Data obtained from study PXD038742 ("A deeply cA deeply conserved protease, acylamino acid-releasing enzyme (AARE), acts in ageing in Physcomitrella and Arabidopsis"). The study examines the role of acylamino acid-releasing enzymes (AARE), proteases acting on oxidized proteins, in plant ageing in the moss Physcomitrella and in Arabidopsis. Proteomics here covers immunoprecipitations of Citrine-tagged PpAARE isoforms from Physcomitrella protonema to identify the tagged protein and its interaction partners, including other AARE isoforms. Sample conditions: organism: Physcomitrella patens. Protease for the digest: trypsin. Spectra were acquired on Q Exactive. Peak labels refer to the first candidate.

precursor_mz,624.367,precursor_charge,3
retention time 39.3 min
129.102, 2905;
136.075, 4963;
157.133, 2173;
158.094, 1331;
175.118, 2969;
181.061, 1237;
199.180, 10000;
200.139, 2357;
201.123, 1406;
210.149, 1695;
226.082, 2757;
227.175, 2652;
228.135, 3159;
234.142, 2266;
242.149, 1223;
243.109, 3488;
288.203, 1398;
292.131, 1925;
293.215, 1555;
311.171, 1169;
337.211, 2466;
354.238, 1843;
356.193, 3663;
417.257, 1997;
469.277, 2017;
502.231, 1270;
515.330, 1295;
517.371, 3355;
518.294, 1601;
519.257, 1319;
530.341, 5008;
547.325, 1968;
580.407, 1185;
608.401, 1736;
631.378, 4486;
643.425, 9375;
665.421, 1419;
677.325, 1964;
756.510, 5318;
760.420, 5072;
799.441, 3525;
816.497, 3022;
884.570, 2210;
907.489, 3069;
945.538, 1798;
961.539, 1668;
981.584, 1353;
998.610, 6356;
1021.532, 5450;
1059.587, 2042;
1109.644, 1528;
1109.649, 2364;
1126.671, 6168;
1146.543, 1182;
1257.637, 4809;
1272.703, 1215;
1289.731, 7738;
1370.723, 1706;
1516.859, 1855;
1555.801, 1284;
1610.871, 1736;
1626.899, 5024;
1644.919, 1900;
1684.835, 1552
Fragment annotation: y1-H2O (129.102) | immonium Y (136.075) | a2 (199.180) | b2 (227.175) | int. IQN (356.193) | y3 (417.257) | b4 (469.277) | int. QNLY (519.257) | y4 (530.341) | y5 (643.425) | y6 (756.510) | y7 (884.570) | y8-NH3 (981.584) | y8 (998.610) | y9-NH3 (1109.644) | y9 (1126.671) | y10-NH3 (1272.703) | y10 (1289.731) | y12 (1516.859) | y13 (1644.919)
Leading candidate: LIQNLYQNQILLNRK [99%]
Calculated mass: 1870.0789 Da; Order not fixed by the main ion series: N13-K15